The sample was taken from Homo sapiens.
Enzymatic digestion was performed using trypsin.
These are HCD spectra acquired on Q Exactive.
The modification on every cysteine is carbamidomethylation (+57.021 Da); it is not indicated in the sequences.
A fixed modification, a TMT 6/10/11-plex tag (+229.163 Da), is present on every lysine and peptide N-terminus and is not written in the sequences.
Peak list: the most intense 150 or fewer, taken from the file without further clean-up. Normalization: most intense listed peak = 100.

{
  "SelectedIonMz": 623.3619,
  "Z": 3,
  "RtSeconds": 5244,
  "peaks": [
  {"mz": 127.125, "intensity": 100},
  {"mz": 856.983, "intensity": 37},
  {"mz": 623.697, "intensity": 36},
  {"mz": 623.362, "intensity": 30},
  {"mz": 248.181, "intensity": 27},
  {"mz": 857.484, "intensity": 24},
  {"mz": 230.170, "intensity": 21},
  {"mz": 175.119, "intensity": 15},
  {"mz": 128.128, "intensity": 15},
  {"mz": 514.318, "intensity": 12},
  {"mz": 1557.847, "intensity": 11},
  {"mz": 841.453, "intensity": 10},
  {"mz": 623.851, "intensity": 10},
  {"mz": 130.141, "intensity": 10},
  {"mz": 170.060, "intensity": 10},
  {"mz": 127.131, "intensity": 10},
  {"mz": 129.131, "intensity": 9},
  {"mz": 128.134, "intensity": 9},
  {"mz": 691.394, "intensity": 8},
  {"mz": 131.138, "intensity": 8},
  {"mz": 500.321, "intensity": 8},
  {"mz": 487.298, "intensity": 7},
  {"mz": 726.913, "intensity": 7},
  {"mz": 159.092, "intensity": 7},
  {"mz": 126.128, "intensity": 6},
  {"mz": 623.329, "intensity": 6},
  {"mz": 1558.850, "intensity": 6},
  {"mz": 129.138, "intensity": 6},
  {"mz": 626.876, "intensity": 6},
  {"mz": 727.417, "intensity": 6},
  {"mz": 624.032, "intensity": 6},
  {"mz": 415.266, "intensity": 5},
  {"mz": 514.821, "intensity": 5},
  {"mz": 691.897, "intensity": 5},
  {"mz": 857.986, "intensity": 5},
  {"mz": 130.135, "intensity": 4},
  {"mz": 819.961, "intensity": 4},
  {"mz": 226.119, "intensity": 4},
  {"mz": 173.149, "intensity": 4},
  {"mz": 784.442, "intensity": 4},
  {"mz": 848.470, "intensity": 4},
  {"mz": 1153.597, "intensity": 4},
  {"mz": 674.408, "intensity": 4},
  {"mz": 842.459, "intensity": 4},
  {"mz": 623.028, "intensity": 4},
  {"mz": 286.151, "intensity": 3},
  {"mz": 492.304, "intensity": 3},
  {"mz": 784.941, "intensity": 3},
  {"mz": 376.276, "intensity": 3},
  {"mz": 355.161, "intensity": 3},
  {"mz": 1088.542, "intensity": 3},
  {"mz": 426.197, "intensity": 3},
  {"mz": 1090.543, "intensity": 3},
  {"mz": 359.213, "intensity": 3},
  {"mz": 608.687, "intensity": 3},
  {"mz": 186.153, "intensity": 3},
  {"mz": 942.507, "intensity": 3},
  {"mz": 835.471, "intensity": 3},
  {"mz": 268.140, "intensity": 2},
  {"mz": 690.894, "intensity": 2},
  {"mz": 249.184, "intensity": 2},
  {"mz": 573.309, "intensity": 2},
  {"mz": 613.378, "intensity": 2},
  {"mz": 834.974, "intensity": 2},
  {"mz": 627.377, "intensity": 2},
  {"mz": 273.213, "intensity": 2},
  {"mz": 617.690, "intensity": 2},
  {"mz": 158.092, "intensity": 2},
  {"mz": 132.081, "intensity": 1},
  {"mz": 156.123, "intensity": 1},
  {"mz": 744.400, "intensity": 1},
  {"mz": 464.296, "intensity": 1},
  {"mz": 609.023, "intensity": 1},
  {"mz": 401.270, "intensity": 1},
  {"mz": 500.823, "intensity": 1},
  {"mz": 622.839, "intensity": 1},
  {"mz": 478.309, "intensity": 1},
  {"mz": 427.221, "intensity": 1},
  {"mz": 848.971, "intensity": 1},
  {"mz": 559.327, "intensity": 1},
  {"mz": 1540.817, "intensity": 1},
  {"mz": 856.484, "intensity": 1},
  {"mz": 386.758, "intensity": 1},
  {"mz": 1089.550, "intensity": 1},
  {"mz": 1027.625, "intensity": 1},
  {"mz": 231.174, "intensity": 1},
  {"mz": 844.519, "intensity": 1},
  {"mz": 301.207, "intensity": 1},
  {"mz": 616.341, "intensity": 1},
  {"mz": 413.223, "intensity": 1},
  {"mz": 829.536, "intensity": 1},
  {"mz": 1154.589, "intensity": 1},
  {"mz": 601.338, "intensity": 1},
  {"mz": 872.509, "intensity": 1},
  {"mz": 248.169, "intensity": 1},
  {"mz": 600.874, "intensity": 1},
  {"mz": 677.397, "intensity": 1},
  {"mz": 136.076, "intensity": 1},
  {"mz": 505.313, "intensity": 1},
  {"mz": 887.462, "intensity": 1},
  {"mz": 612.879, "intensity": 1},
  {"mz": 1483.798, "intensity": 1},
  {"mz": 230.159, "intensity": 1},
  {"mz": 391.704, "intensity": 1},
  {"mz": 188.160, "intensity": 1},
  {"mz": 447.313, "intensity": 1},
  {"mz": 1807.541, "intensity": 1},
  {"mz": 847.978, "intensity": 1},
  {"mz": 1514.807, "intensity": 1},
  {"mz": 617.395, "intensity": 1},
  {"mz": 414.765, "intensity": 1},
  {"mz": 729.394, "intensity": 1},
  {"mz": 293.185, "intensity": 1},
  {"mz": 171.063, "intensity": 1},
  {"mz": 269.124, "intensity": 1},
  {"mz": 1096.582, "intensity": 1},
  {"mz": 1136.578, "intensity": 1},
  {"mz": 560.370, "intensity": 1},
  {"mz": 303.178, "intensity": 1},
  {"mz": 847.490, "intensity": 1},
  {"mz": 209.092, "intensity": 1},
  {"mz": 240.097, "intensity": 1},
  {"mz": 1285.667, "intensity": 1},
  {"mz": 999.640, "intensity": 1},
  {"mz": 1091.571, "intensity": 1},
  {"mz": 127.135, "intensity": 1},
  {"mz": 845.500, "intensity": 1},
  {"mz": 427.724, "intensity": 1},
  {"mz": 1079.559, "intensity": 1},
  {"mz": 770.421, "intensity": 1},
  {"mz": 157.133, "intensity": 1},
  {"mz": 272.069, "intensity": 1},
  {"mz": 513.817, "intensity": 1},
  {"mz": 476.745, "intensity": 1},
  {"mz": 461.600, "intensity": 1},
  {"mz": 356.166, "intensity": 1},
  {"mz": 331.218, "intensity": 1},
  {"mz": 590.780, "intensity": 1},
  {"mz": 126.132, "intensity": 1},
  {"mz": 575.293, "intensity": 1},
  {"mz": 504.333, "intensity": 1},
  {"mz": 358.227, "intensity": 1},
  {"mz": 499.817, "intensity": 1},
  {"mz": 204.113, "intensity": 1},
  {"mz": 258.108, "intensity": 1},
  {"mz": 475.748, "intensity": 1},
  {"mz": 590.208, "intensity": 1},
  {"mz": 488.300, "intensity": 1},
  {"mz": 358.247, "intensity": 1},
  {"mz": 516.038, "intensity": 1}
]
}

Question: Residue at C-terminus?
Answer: It is arginine (R).

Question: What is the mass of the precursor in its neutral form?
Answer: 1867.064 Da, found by subtracting 1.00728 from the m/z and multiplying the difference by 3.

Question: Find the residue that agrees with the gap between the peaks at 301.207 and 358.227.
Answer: The step is 57.020; glycine (G) has residue mass 57.021 and matches it.

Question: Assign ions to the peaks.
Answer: y1 +R 175.119, y2 +Q 303.178, y4 +AI 487.298, y5 +E 616.341, y6 +Q 744.400, y7 +P 841.453, y8 +T 942.507, y10 +GP 1096.582, y11 +G 1153.597, y13 2+ +GK 784.442, b1 +A 301.207, b2 +G 358.227, b3 2+ +K 358.247, b4 2+ +G 386.758, b5 +G 829.536, b5 2+ 415.266, b7 +PT 1027.625, b7 2+ 514.318, b9 2+ +PQ 626.876, b10 2+ +E 691.394, b11 2+ +A 726.913, b13 2+ +IQ 847.490, y1-NH3 158.092, y2-NH3 286.151, y11-NH3 1136.578, b7-H2O 2+ 505.313, a1 273.213, a7 999.640, prec-NH3 3+ 617.690, prec 3+ 623.362, internal PQE 355.161, internal PQEA 426.197, intact tag 230.170, reporter 126.128, reporter 126.132, reporter 127.125, reporter 127.131, reporter 127.135, reporter 128.128, reporter 128.134, reporter 129.131, reporter 129.138, reporter 130.135, reporter 130.141, reporter 131.138, intact tag iso1 231.174, internal PQE iso1 356.166, y4 iso1 488.300, b7 2+ iso1 514.821, prec 3+ iso1 623.697, prec 3+ iso2 624.032, b9 2+ iso1 627.377, b10 2+ iso1 691.897, b11 2+ iso1 727.417, y13 2+ iso1 784.941, y7 iso1 842.459

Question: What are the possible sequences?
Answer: AGKGGPTPQEAIQR (99%)

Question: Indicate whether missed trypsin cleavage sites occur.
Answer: The peptide has 1, after K3.